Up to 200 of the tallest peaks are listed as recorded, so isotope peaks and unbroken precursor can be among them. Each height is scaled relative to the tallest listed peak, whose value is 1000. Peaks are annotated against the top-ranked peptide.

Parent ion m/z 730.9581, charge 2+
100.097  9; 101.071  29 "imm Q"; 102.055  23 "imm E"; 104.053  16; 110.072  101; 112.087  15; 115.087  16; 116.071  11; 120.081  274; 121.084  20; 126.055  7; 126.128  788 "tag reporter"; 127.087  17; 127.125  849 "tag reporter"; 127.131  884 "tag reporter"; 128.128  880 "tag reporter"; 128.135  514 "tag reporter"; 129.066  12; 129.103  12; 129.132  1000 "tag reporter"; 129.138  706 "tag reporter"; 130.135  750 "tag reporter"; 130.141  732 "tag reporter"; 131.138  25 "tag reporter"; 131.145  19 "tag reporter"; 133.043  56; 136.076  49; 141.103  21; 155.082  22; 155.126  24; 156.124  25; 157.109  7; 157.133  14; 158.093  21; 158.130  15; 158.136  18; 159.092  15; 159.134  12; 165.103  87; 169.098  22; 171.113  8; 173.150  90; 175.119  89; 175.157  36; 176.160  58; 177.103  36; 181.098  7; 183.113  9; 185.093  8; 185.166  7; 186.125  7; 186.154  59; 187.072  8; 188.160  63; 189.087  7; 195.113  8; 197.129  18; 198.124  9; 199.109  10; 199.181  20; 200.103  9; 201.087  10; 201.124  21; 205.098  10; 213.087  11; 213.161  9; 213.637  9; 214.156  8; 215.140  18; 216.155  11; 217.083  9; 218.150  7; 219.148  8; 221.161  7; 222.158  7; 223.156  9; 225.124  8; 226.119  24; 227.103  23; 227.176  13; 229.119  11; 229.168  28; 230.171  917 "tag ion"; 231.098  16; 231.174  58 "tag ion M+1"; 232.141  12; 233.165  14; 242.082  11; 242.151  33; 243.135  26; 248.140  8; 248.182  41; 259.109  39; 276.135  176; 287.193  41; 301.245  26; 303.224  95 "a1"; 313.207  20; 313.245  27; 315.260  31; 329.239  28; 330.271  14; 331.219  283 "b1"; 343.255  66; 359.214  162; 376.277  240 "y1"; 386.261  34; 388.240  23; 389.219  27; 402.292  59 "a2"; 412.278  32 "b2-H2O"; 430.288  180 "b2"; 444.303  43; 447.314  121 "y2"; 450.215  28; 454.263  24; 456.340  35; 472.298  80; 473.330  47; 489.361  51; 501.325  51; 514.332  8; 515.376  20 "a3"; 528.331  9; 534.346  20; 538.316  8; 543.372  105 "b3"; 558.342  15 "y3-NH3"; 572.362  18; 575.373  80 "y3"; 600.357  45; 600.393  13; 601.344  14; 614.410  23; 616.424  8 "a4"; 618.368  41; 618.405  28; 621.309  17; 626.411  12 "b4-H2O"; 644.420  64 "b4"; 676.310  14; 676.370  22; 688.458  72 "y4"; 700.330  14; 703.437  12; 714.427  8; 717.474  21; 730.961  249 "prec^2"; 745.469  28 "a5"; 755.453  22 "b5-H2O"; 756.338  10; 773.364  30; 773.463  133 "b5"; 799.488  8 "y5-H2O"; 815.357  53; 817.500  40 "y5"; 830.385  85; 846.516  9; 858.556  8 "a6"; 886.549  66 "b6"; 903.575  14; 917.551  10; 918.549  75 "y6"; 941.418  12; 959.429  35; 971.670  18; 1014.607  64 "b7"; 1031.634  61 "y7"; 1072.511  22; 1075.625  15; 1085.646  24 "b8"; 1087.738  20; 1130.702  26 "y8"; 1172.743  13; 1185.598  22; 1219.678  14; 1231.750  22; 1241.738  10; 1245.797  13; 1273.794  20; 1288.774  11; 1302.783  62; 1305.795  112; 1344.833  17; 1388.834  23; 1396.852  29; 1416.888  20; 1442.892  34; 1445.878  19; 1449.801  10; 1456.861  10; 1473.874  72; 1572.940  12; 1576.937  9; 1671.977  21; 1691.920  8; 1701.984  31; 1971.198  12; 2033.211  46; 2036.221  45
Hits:
1. (tmt)-TVLTELQAK(tmt), 99%
Error: +0.0 ppm; Matched intensity: 70%; Bond coverage: 8 of 8; Protein match: Activating transcription factor 7-interacting protein 1 (ATF7IP, Q6VMQ6); Location: 637-645; Organism: Homo sapiens

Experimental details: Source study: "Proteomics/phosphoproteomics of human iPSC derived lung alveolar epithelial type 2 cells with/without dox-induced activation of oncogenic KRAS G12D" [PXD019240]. The sample was taken from Homo sapiens. The sample: strain: iPSC line with NKX2-1 GFP and SFTPC tdTomato reporters; material: iPSC-derived alveolar epithelial type 2 cells; genotype: doxycycline-inducible KRAS G12D in AAVS1; extract: whole proteome; tmt mix: doxycycline vs vehicle. Peptides were produced with trypsin as the protease. Mass spectrometer used: Q Exactive HF-X. Peaks come from MaxQuant's processed lists, in which most multiply charged fragments are given as 1+.